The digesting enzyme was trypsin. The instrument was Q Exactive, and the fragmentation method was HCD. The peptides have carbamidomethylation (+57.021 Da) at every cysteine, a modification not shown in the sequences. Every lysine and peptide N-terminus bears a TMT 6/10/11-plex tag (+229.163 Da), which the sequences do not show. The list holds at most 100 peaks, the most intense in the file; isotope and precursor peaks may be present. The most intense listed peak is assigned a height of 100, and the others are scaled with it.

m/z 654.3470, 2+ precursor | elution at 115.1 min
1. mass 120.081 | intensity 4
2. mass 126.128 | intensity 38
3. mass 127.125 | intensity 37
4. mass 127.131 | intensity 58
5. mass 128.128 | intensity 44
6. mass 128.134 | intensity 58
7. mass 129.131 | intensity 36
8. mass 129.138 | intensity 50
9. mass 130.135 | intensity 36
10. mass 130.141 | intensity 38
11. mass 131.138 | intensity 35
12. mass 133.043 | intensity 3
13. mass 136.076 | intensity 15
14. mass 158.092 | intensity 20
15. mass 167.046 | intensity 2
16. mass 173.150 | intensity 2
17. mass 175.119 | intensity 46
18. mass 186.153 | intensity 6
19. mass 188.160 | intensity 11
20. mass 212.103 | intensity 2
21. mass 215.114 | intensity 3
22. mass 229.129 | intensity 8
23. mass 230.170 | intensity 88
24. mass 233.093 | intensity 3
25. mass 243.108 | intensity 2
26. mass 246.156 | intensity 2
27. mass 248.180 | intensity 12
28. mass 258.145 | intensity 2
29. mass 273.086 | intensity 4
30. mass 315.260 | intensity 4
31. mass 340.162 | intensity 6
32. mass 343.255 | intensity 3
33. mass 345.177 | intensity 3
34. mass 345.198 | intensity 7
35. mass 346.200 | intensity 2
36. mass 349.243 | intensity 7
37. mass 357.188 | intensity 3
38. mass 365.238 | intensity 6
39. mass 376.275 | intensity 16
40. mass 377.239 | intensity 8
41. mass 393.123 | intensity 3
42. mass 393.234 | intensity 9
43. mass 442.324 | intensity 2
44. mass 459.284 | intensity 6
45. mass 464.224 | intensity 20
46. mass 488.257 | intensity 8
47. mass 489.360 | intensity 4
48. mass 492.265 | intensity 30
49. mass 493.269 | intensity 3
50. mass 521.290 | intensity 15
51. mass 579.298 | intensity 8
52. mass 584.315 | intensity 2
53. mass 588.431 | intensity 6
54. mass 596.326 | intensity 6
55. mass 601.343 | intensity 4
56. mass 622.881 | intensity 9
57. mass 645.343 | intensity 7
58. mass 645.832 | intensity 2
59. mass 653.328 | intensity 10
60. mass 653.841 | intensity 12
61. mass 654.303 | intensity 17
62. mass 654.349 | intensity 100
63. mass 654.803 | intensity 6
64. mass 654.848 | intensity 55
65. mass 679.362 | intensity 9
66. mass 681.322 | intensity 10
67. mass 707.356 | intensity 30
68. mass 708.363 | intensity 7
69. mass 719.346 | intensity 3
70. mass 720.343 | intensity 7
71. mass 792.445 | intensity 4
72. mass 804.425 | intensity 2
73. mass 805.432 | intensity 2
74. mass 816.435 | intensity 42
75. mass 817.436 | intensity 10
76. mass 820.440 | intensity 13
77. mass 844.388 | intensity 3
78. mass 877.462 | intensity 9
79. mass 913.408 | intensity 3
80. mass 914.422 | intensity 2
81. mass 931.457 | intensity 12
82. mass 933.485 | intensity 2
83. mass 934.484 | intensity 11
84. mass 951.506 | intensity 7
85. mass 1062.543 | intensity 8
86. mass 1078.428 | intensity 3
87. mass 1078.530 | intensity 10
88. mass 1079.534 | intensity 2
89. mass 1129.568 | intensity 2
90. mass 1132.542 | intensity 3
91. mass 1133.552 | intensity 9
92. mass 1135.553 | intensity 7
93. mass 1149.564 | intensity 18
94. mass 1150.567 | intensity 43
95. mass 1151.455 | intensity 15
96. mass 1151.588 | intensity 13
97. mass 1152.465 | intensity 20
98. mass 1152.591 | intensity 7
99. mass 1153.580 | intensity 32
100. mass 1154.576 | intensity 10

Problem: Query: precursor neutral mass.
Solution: 1306.679 Da [(m/z − 1.00728) × 2].

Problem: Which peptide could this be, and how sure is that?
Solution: FDSQLGGQAR
Reliability: near certain, 99%
Other possibilities: none

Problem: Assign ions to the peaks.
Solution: 175.12 y1 +R, 246.16 y2 +A, 488.26 y5 +GGQ, 601.34 y6 +L, 816.44 y8 +SQ, 931.46 y9 +D, 377.24 b1 +F, 492.27 b2 +D, 579.30 b3 +S, 707.36 b4 +Q, 820.44 b5 +L, 877.46 b6 +G, 934.48 b7 +G, 1062.54 b8 +Q, 158.09 y1-NH3, 229.13 y2-NH3, 357.19 y3-NH3, 584.32 y6-NH3, 349.24 a1, 679.36 a4, 792.45 a5, 645.34 parent-H2O^2, 645.83 parent-NH3^2, 654.35 parent^2, 243.11 internal GGQ, 120.08 imm. F, 230.17 tag ion, 126.13 reporter ion, 127.13 reporter ion, 127.13 reporter ion, 128.13 reporter ion, 128.13 reporter ion, 129.13 reporter ion, 129.14 reporter ion, 130.14 reporter ion, 130.14 reporter ion, 131.14 reporter ion, 493.27 b2 iso1, 654.85 parent^2 iso1, 708.36 b4 iso1, 817.44 y8 iso1

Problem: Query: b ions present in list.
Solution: b1, b2, b3, b4, b5, b6, b7 and b8.

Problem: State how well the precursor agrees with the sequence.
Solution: Calculated m/z 654.3489 implies an error of -2.9 ppm.

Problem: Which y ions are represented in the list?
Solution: y1, y2, y5, y6, y8 and y9.

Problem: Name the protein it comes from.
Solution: Cingulin (CGN, Q9P2M7), residues 185 to 194.